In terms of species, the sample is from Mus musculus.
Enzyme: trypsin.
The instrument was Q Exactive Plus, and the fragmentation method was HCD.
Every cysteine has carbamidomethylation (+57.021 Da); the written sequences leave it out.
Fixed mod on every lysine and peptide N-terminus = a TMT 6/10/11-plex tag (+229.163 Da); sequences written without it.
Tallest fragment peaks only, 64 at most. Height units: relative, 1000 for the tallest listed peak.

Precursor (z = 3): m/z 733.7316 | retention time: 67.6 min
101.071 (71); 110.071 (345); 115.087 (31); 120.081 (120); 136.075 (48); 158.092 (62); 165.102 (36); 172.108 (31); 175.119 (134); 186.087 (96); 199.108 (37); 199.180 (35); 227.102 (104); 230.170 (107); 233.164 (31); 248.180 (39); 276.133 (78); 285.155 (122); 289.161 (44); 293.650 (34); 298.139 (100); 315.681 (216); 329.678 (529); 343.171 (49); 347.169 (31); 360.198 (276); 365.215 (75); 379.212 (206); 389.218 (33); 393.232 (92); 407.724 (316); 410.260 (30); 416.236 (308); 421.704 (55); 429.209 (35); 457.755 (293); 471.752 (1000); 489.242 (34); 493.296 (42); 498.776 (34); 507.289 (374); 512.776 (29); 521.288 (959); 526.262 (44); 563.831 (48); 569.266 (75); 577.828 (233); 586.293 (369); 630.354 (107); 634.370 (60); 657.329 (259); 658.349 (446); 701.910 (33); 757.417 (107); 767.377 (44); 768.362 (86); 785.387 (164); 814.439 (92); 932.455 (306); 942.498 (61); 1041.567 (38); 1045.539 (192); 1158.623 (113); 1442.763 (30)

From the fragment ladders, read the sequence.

Neutral precursor mass: 2198.173 Da, from m/z 733.7316 at charge 3+.

y-ion ladder, read starting at the C-terminus, from H2O plus a proton (19.018):
y1 175.119: +156.101 = R
y(n) 289.161: +114.042 = perhaps N, or G + G
y(n) 360.198: +71.037 = A
y(n) 489.242: +129.044 = E
y(n) 586.293: +97.051 = P
y(n) 657.329: +71.036 = A
y(n) 785.387: +128.058 = Q
y(n) 932.455: +147.068 = F
y(n) 1045.539: +113.084 = L/I
y(n) 1158.623: +113.084 = L/I
y(n) 1442.763: +284.140 = a gap that could be F + H, or Q + R
Between the last y ion and the whole peptide (MH+): 756.42 = unidentified residues

b series (read from the N-terminus; start 1.007, a proton):
b1 393.232: +392.225 = Y with the terminal +229.16
b2 521.288: +128.056 = Q
b3 658.349: +137.061 = H
b4 757.417: +99.068 = V
b5 814.439: +57.022 = G
b6 942.498: +128.059 = Q
b7 1041.567: +99.069 = V

Partial sequence: YQHVGQVLLFQAPEA[114.042 Da]R. L is written for L/I.

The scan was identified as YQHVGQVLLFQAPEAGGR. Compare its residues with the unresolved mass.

114.042 = GG (calculated 114.043)
Calculated mass 2198.180 Da; observed 2198.173 Da.

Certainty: very strong
Ion assignments:
| m/z | ion |
|---|---|
| 471.752 | b6++ |
| 521.288 | b2 |
| 329.678 | b3++ |
| 658.349 | b3 |
| 586.293 | y6 |
| 110.071 | imm(H) |
| 407.724 | b5++ |
| 932.455 | y9 |
| 360.198 | y4 |
| 657.329 | y7 |
| 577.828 | b8++ |
| 379.212 | b4++ |
| 1045.539 | y10 |
| 785.387 | y8 |
| 175.119 | y1 |
| 285.155 | int VGQ |
| 120.081 | imm(F) |
| 1158.623 | y11 |
| 630.354 | a3 |
| 230.170 | cleaved tag |
| 757.417 | b4 |
| 227.102 | int PE |
| 298.139 | int APE |
| 186.087 | int GQ |
| 814.439 | b5 |
| 393.232 | b1 |
| 768.362 | y8-NH3 |
| 276.133 | int FQ |
| 569.266 | y6-NH3 |
| 101.071 | imm(Q) |
| 158.092 | y1-NH3 |
| 942.498 | b6 |
| 634.370 | b9++ |
| 343.171 | y4-NH3 |
| 136.075 | imm(Y) |
| 289.161 | y3 |
| 767.377 | y8-H2O |
| 493.296 | a2 |
| 1041.567 | b7 |
| 199.108 | int PE-CO |
| 293.650 | y6++ |
| 489.242 | y5 |
| 389.218 | int LFQ |
| 347.169 | int FQA |
| 1442.763 | y14 |
| 512.776 | b7-NH3++ |